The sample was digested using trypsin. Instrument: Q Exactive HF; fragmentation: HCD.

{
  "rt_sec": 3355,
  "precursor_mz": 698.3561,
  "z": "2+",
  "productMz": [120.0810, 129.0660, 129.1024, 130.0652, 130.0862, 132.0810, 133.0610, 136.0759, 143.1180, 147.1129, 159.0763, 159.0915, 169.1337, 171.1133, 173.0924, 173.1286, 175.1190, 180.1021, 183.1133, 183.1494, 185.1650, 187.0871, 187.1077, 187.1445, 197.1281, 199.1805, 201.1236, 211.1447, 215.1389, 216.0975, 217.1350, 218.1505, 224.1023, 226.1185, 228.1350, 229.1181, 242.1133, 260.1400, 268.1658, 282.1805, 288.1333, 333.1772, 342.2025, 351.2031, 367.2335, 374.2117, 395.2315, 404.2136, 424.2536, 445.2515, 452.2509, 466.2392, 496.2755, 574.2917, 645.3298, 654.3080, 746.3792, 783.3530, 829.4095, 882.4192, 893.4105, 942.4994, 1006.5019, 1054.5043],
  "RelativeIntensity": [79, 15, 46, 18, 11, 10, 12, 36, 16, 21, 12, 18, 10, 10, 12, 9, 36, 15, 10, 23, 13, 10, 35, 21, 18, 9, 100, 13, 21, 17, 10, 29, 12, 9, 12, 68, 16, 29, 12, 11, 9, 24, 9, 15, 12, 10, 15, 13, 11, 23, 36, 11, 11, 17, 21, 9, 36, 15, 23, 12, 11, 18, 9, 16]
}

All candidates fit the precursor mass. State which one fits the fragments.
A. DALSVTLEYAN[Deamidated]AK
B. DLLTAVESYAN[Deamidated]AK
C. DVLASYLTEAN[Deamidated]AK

B, namely DLLTAVESYAN[Deamidated]AK.

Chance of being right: 0.99
Fragment assignments: y1 (147.1129) | y2 (218.1505) | y3 (333.1772) | y4 (404.2136) | y6 (654.3080) | y7 (783.3530) | y8 (882.4192) | y10 (1054.5043) | b2 (229.1181) | b3 (342.2025) | y1-H2O (129.1024) | y1-NH3 (130.0862) | b5-H2O (496.2755) | a2 (201.1236) | immonium Y (136.0759)